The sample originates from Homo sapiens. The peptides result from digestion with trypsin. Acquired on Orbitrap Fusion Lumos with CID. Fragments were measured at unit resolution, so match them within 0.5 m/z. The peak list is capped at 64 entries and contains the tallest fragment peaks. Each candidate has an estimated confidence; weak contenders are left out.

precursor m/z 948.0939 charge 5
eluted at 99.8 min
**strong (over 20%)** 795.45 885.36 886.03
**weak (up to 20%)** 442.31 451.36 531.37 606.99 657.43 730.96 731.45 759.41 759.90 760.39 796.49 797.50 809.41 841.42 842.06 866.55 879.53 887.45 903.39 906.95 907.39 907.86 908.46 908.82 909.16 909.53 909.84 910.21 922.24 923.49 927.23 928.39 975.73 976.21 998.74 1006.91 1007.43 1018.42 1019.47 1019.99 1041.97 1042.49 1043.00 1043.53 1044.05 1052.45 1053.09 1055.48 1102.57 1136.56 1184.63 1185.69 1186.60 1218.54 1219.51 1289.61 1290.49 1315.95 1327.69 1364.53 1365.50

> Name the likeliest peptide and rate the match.
(tmtpro)-NYNVPYEPDSVVMAEAPPGVETDLIDVGFTDDVK(tmtpro)K(tmtpro) (99%)

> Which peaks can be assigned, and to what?
451.36: y1
759.90: y8++
795.45: b4
796.49: b4 13C
841.42: b12++
885.36: y19+++
909.16: y20+++
1042.49: b16++
1052.45: y24+++
1055.48: b6
1184.63: b7

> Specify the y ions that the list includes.
y1, y8, y19, y20 and y24.

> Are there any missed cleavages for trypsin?
1: after K34.

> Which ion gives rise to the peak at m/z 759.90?
Ion y8++ is the peak at m/z 759.90: the last 8 residues (GFTDDVKK), charge 2+.